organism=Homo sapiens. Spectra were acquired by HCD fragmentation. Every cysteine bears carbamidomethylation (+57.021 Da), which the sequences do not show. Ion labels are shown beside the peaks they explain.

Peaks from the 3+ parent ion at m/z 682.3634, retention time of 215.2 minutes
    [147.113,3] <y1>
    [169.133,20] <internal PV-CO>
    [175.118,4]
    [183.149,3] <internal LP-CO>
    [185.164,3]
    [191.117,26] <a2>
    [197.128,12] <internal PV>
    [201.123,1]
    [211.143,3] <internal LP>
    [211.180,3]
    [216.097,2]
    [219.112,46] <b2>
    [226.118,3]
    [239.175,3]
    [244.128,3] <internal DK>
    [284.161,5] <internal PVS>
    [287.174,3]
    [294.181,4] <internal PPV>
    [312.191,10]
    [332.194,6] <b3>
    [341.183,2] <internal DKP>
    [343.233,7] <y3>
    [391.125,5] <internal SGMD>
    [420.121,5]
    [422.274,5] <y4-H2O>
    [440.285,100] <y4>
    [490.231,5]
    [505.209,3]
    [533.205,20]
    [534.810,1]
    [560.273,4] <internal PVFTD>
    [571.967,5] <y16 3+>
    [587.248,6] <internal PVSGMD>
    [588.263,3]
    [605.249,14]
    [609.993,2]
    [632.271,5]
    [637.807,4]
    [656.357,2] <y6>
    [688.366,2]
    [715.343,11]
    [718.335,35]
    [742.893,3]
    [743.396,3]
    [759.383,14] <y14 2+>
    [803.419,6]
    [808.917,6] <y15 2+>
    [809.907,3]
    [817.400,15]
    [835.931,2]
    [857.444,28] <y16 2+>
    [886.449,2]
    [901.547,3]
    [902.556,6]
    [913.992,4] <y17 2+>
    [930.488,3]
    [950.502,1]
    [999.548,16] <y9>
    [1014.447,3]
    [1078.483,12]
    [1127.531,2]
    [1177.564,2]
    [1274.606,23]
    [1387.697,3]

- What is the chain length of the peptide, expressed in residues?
  It contains 19 residues.

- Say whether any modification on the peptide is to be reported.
  No modification to report.

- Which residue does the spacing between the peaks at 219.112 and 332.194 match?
  It works out to 113.082, which fits leucine or isoleucine (L/I) (residue mass 113.084).

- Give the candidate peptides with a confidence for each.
  FALPVSGMDKPVFTDPPVK
Assignment confidence: 0.99
Other possibilities: none found